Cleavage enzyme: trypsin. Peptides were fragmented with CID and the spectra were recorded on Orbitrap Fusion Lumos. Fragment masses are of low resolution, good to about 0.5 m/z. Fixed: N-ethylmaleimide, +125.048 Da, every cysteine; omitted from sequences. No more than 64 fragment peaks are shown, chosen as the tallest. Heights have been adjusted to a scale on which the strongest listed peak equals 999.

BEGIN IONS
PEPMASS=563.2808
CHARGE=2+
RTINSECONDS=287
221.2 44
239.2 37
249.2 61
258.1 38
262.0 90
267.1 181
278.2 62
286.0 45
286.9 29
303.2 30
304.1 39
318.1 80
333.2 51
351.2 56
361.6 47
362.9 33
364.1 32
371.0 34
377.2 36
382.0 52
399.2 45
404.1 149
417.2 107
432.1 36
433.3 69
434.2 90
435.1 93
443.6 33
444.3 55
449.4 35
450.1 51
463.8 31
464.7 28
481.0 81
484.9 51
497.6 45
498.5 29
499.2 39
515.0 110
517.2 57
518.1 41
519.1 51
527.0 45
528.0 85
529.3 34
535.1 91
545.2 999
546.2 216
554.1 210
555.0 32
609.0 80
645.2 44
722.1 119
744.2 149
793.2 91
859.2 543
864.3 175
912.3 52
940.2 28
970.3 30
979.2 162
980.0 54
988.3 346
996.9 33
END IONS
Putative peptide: HEDVQIAADK (prob. 99%)
Molecular formula: C47H76N14O18 | Calculated mass: 1124.5462 Da | Mass error: +0.8 ppm | Bonds covered: 9 of 9 | Observed mass: 1124.547 Da | Stretches of unproven order: none
Labelled peaks: 262.0 y_2 | 267.1 b_2 | 382.0 b_3 | 404.1 y_4 | 481.0 b_4 | 499.2 y_5-H2O | 517.2 y_5 | 554.1 precursor-H2O 2+ | 609.0 b_5 | 645.2 y_6 | 722.1 b_6 | 744.2 y_7 | 793.2 b_7 | 859.2 y_8 | 864.3 b_8 | 970.3 y_9-H2O | 979.2 b_9 | 988.3 y_9